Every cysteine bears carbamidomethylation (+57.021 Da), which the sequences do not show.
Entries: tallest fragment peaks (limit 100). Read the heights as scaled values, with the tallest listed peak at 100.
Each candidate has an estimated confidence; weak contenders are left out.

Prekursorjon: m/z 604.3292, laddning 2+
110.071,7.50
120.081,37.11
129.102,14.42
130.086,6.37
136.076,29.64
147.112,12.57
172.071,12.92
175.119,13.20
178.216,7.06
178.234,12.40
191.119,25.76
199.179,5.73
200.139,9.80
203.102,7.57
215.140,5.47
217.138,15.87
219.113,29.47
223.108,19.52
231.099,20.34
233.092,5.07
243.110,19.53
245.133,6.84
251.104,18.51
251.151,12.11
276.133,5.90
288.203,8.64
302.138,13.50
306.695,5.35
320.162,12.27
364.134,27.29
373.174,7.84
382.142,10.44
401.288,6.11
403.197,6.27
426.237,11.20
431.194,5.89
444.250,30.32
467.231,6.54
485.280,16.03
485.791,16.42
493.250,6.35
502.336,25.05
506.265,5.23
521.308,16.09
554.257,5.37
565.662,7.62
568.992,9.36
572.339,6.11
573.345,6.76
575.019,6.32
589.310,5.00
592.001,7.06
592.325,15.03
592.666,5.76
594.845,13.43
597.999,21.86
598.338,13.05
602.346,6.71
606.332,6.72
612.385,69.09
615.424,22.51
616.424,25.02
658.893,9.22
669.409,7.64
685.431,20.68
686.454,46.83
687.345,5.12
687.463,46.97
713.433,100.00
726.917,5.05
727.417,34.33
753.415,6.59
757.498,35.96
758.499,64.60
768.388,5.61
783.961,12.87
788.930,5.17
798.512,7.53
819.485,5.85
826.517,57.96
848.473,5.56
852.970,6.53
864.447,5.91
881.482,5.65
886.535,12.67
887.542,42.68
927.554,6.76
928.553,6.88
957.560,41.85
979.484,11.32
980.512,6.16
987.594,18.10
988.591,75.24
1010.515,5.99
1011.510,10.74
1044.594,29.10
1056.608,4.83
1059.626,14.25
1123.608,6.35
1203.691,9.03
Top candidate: YSMITPNILR (prob. 0.99)
Modifications: none
Formula: C54H90N14O15S
Precursor mass error: +0.6 ppm
Intensity explained: 27%
Bonds covered: 8 of 9
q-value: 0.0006
Protein match: Complement C3 (C3, Q2UVX4)
Location: 26-35
Taxon: Bos taurus
Neutral mass: 1206.644 Da
Residues whose order the peaks leave open: P6-N7
Fragment annotation:
175.119	y1 +R
288.203	y2 +L
401.288	y3 +I
612.385	y5 +PN
306.695	y5 2+
713.433	y6 +T
826.517	y7 +I
957.560	y8 +M
1044.594	y9 +S
251.104	b2 +YS
382.142	b3 +M
233.092	b2-H2O
364.134	b3-H2O
223.108	a2
426.237	int(ITPN)
136.076	imm Y

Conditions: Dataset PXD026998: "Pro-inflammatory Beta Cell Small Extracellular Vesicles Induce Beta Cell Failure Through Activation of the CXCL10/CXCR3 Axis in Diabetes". Taxon: Mus musculus. Conditions of this sample: strain: MIN6; material: small extracellular vesicles from beta cells. Cleaved with trypsin. The mass spectrometer used was Orbitrap Fusion Lumos, with HCD as the fragmentation method.